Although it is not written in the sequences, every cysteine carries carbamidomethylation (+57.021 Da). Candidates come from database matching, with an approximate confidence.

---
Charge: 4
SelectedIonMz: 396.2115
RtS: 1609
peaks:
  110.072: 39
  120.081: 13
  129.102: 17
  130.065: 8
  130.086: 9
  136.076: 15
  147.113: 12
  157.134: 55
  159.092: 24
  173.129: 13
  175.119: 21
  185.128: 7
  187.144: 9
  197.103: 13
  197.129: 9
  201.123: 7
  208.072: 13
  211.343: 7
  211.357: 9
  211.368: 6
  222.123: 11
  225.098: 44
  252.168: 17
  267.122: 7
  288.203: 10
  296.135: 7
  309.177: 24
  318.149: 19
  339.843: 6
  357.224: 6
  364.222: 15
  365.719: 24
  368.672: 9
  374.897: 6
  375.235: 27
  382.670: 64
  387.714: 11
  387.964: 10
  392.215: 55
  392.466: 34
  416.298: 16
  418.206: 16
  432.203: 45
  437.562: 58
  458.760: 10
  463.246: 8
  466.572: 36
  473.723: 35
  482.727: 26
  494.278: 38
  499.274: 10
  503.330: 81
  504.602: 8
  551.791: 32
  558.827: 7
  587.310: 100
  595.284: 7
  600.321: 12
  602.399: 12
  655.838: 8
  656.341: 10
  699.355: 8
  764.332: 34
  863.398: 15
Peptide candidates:
#1 ALSHADAWLTGQRR (confidence 99%)
Modified residues: none | Share of listed intensity explained: 39% | Bond coverage: 9 of 13 | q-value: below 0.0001 | Protein: Adenosine 5'-phosphosulfate reductase (cysH, Q0K7E8) | Position in protein: 159-172 | Organism: Cupriavidus necator | Observed mass: 1580.817 Da | Order not fixed by the main ion series: A1-L2, T10-R13
Peaks accounted for: {"110.072": "H immonium", "157.134": "a2", "159.092": "W immonium", "175.119": "y1", "185.128": "b2", "296.135": "internal SHA", "309.177": "y5^2", "365.719": "y6^2", "437.562": "y11^3", "458.760": "y7^2", "466.572": "y12^3", "494.278": "y8^2", "499.274": "y4-17", "551.791": "y9^2", "587.310": "y10^2", "595.284": "b6", "600.321": "y5-17", "655.838": "y11^2", "656.341": "y11^2 13C", "699.355": "y12^2"}

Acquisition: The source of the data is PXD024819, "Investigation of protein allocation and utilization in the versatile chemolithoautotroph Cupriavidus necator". The sample originates from Cupriavidus necator H16. The proteins were cleaved with trypsin. MS2 spectra: HCD, acquired on Q Exactive HF.